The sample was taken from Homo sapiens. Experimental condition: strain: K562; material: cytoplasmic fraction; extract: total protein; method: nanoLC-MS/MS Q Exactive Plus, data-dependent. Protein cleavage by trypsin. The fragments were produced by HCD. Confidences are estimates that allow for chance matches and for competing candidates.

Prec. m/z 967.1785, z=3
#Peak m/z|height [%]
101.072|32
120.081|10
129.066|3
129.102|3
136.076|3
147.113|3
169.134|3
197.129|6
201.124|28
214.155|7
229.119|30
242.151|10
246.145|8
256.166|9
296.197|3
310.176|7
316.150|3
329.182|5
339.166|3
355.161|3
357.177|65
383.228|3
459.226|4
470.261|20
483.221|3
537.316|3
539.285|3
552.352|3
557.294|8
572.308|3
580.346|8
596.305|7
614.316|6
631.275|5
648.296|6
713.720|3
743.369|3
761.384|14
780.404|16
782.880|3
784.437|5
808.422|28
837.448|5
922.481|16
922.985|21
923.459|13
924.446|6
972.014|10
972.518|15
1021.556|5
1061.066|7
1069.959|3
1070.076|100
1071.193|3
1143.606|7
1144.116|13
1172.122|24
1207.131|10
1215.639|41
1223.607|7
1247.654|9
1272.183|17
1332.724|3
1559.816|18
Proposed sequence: DLQLSGFPVVGNLPSQPVKN[+0.9840]GTGPSVYK
Assignment confidence: very high
PTMs: deamidation on N20 | Formula: C131H207N33O41 | Intensity explained: 87% | Backbone bonds with an ion: 14 of 27 | Protein match: Vasculin (GPBP1, Q86WP2) | Location: 182-209
Peak labels:
ion	m/z
y1	147.113
y2	310.176
y8	808.422
y12	1247.654
y15	1559.816
y15++	780.404
y18++	922.481
y19++	972.014
y20++	1021.556
y21++	1070.076
y22++	1143.606
y23++	1172.122
y24++	1215.639
y25++	1272.183
b2	229.119
b3	357.177
b4	470.261
b5	557.294
b6	614.316
b7	761.384
y1-H2O	129.102
y21-H2O++	1061.066
y24-NH3++	1207.131
b3-H2O	339.166
b5-H2O	539.285
b6-H2O	596.305
b7-H2O	743.369
a2	201.124
a3	329.182
int PV-CO	169.134
int PV	197.129
int LQ-CO	214.155
int LQ	242.151
int VVG	256.166
int PVV	296.197
int PVVGNL	580.346
imm(Q)	101.072
imm(F)	120.081
imm(Y)	136.076
y18++ isotope	922.985
y19++ isotope	972.518
y22++ isotope	1144.116